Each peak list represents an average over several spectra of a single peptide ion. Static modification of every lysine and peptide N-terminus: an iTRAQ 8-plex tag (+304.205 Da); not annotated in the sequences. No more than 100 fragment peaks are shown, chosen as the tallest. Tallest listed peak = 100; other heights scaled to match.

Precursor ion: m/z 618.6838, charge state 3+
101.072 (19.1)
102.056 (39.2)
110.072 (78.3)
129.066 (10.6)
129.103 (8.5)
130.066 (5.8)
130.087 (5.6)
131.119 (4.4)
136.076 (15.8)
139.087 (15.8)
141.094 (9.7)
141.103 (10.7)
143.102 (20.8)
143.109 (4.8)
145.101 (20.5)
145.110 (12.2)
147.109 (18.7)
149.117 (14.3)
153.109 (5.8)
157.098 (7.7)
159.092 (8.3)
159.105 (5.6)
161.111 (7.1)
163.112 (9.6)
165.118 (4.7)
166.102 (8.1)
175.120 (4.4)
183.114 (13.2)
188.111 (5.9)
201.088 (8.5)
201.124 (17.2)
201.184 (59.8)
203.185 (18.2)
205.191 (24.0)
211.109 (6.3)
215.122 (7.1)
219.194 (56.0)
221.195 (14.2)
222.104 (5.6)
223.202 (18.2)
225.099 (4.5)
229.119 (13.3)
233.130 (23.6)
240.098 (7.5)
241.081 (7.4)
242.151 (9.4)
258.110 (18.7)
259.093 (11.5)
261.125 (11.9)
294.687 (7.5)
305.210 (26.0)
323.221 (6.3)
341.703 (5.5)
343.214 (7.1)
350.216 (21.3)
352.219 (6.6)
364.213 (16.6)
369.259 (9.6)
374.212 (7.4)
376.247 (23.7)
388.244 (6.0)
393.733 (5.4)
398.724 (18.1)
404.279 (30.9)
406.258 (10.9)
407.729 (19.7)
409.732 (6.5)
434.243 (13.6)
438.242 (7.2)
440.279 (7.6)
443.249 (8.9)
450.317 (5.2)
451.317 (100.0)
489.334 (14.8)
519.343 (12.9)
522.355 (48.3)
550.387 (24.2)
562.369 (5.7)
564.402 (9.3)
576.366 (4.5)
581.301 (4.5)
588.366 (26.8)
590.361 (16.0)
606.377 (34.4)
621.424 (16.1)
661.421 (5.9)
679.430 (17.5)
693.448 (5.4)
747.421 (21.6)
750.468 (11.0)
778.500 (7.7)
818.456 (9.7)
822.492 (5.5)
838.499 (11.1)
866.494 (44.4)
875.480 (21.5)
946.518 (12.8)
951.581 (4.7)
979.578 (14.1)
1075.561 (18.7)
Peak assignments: 451.317: y1; 110.072: imm H; 102.056: imm E; 404.279: b1; 305.210: intact tag; 407.729: b4^2; 398.724: b4-H2O^2; 364.213: b3^2; 590.361: b2; 434.243: b5-H2O^2; 564.402: y2; 443.249: b5^2; 159.092: imm W; 562.369: a2; 822.492: y4; 693.448: y3; 581.301: b7^2
Rank 1: VWHSAFEELK
Match probability: 0.99
Mods: only the fixed ones
Formula: C73[13C]14H132N20[15N]2O22
Cleavages seen: 9 of 9
Species: Escherichia coli
Stretches of unproven order: none

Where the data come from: Organism(s): Escherichia coli. Precursors were fragmented using HCD.